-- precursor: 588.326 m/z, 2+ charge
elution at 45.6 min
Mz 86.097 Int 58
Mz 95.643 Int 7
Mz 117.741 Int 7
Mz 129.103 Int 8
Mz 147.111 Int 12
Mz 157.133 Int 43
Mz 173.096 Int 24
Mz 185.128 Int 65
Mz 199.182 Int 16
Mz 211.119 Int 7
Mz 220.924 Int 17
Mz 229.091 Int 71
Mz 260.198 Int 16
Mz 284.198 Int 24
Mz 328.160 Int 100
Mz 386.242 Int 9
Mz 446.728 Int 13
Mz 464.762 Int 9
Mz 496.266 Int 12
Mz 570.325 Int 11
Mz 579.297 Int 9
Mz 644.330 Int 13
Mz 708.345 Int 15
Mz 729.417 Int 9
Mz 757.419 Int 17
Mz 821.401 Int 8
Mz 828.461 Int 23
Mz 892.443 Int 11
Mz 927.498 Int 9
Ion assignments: 86.097 -> Imm-L/I, 129.103 -> y1-H2O, 147.111 -> y1, 157.133 -> a2, 185.128 -> b2, 284.198 -> b3, 446.728 -> y7++, 496.266 -> y8++, 579.297 -> y4, 708.345 -> y5, 757.419 -> y6-CH4SO, 828.461 -> y7-CH4SO, 892.443 -> y7
ID: ALVALEEM[Oxidation]RK (prob. 0.99)
Modifications: oxidation on M8
Formula: C50H90N14O16S
Calculated monoisotopic mass: 1174.6380 Da
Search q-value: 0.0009
Observed mass: 1174.637 Da
Residues the ladder does not order: A1-L2, A4-L5, E7-R9

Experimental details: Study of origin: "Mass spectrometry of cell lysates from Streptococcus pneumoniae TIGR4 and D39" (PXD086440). Species listed for the study: Streptococcus pneumoniae TIGR4 and Streptococcus pneumoniae D39. Recorded for this sample: strain: D39; genotype: wild type; material: cell lysate; extract: size-exclusion fractions 4-5, >10 kDa, SDS-PAGE band. Enzyme: trypsin. Mass spectrometer used: Q Exactive HF.